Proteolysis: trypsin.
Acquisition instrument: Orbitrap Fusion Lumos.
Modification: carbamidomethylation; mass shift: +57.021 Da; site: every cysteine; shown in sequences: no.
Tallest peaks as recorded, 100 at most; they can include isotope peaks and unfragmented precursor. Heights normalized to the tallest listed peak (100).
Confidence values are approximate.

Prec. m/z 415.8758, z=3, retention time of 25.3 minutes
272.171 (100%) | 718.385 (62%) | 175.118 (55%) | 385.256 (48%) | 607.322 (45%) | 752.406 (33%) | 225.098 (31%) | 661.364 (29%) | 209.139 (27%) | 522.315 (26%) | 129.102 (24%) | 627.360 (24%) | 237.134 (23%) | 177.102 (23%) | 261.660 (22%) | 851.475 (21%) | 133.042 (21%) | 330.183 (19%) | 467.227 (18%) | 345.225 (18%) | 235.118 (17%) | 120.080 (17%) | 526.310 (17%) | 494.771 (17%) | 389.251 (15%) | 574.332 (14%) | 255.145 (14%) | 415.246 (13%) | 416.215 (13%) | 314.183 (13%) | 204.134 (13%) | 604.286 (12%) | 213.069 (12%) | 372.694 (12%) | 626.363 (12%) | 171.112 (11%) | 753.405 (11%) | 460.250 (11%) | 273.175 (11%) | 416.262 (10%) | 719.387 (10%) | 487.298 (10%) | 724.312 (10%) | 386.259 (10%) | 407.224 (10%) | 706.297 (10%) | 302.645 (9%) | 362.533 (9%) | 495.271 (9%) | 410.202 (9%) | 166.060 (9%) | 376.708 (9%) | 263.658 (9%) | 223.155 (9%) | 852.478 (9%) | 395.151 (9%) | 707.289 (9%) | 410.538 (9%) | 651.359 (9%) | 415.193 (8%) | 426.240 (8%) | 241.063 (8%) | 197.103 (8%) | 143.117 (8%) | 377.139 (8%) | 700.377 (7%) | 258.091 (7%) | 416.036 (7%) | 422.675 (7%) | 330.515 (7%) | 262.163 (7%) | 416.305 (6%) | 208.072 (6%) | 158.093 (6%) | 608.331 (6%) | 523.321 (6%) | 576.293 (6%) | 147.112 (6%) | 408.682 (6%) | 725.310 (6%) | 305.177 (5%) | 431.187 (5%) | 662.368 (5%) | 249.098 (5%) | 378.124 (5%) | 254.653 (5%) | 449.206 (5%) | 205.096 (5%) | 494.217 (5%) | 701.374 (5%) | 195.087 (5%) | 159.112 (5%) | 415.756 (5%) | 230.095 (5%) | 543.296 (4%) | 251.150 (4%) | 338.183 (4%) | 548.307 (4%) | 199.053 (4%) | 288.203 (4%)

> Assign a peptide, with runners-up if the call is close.
CPHVTEHIPR [99%]

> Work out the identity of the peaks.
y2 (272.171) | y1 (175.118) | y3 (385.256) | y6 (752.406) | y4 (522.315) | y4++ (261.660) | y7 (851.475) | a1 (133.042) | y8+++ (330.183) | int(HVTE) (467.227) | y8++ (494.771) | y2-NH3 (255.145) | y6 isotope (753.405) | y2 isotope (273.175) | b6 (724.312) | y3 isotope (386.259) | b6-H2O (706.297) | y9+++ (362.533) | y8++ isotope (495.271) | prec-NH3+++ (410.202) | y6++ (376.708) | y7 isotope (852.478) | b3 (395.151) | prec-NH3+++ isotope (410.538) | y5 (651.359) | y7++ (426.240) | b3-H2O (377.139) | b2 (258.091) | y8+++ isotope (330.515) | y4++ isotope (262.163) | y1-NH3 (158.093) | y4 isotope (523.321) | b6 isotope (725.310) | b7++ (431.187) | b4 (494.217) | a2 (230.095) | y9++ (543.296) | int(HVT) (338.183)